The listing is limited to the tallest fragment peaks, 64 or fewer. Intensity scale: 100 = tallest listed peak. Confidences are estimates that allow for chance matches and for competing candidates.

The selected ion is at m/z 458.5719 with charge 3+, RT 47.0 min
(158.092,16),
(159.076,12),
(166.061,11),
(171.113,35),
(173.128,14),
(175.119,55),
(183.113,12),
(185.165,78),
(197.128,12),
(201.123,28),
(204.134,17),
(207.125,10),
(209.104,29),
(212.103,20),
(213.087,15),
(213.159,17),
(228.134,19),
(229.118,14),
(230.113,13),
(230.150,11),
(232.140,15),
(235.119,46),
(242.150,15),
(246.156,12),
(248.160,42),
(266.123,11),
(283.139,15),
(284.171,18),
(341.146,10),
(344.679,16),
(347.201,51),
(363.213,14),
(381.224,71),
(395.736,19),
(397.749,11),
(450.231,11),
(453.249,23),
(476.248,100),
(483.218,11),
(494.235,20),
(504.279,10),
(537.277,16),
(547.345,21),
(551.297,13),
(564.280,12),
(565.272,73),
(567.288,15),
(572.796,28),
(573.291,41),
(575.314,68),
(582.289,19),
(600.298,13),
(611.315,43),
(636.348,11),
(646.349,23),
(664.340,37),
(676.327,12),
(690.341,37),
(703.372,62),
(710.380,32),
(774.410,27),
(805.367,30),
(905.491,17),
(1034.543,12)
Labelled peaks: 175.119 = y1, 246.156 = y2, 347.201 = y3, 476.248 = y4, 575.314 = y5, 646.349 = y6, 703.372 = y7, 774.410 = y8, 171.113 = b2, 242.150 = b3, 600.298 = b7, 158.092 = y1-NH3, 230.113 = y4-NH3++, 494.235 = y10-NH3++, 453.249 = b6-H2O, 582.289 = b7-H2O, 228.134 = int GAV
Shortlist:
- VAAAGTEAGAVETAR [confident]
Mods: none
Molecular formula: C56H96N18O22
Calculated monoisotopic mass: 1372.6947 Da
Precursor mass error: -0.6 ppm
Intensity explained: 35%
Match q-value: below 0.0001
Protein: Mechanosensitive ion channel family protein (SPO0557, Q5LVY7)
Location: 102-116
Observed mass: 1372.694 Da
Order not shown by the fragments: V1-A2, A4-E7
Another precursor seems to contribute: AHGIDAVVTEPHK, 3+, precursor 458.58. Ions: 209.104 = b2, 266.123 = b3, 284.171 = y2, 381.224 = y3, 565.272 = b6, 611.315 = y5, 664.340 = b7, 710.380 = y6

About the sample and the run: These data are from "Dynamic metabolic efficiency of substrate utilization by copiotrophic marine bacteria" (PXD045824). Species listed for the study: Alteromonas macleodii and Ruegeria pomeroyi DSS-3. Protein extracts, tryptic digest; trap and C18 Reprosil-Gold nanoLC column, 190 min formic acid/acetonitrile gradient; Orbitrap Fusion, orbitrap MS1 at 240000 resolution, data-dependent ion-trap MS/MS, label-free. Experimental condition: strain: DSS-3; material: cells; medium: acetate. Enzymatic digestion was performed using trypsin. MS/MS acquired on Orbitrap Fusion.